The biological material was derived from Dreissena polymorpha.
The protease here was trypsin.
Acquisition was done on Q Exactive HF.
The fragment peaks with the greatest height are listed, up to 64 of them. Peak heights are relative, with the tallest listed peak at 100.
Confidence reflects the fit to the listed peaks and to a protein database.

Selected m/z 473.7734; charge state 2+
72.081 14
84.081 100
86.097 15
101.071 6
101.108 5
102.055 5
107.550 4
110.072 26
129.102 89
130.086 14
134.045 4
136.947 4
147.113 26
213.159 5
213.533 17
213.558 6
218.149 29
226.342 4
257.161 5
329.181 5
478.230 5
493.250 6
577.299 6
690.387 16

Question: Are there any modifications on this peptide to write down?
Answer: Negative.

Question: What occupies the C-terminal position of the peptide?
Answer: K, that is, lysine.

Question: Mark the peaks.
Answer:
| m/z | ion |
|---|---|
| 72.081 | imm(V) |
| 84.081 | imm(K-NH3) |
| 86.097 | imm(L/I) |
| 101.071 | imm(Q) |
| 101.108 | a1 |
| 102.055 | imm(E) |
| 129.102 | y1-H2O |
| 130.086 | y1-NH3 |
| 147.113 | y1 |
| 218.149 | y2 |
| 257.161 | b2 |
| 329.181 | y3-H2O |
| 478.230 | y4 |
| 577.299 | y5 |
| 690.387 | y6 |

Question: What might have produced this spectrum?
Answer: KQIVMEAK - confident, 99%

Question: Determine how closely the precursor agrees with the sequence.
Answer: Calculation gives m/z 473.7731, hence an error of +0.5 ppm.

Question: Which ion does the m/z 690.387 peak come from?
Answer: Ion: y6. m/z: 690.387. Corresponds to the last 6 residues (IVMEAK), charge 1+.

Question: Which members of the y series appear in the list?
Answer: y1, y2, y4, y5 and y6.

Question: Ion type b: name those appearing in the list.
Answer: b2.